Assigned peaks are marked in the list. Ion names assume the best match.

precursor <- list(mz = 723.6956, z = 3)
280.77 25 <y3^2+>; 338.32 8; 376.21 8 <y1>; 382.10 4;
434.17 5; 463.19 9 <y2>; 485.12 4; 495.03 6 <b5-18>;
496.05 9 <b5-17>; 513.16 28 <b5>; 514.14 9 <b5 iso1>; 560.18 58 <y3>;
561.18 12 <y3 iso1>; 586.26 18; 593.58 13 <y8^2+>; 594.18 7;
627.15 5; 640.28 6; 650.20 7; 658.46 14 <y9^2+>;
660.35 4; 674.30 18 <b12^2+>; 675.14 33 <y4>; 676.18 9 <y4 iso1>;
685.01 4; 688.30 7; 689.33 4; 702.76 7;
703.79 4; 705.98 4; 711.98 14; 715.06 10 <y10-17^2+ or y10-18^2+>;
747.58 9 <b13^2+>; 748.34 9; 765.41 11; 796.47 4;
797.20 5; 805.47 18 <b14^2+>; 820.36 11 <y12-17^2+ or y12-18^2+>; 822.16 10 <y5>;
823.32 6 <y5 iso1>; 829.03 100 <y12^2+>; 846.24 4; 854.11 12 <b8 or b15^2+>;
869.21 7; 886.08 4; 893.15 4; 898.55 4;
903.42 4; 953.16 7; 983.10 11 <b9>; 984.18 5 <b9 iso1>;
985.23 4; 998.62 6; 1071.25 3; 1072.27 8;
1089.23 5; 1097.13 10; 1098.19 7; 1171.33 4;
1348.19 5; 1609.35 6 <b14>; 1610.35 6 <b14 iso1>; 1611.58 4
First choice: EVNGLPIMESNYFDPSK(+229.16) (0.99)
Modifications: a TMT 6/10/11-plex tag on K17
Elemental formula: C94[13C]4H150N21[15N]O31S
Matched intensity: 67%
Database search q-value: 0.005
Protein: NADH dehydrogenase [ubiquinone] 1 beta subcomplex subunit 11, mitochondrial (Ndufb11, O09111)
Order taken from the database: E1-L5, P6-M8, S10-Y12

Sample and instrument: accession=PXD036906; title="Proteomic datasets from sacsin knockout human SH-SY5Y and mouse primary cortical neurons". Species: Mus musculus. The protein sample was treated with trypsin for digestion. These are CID spectra. Fragment m/z values are accurate only to about 0.5.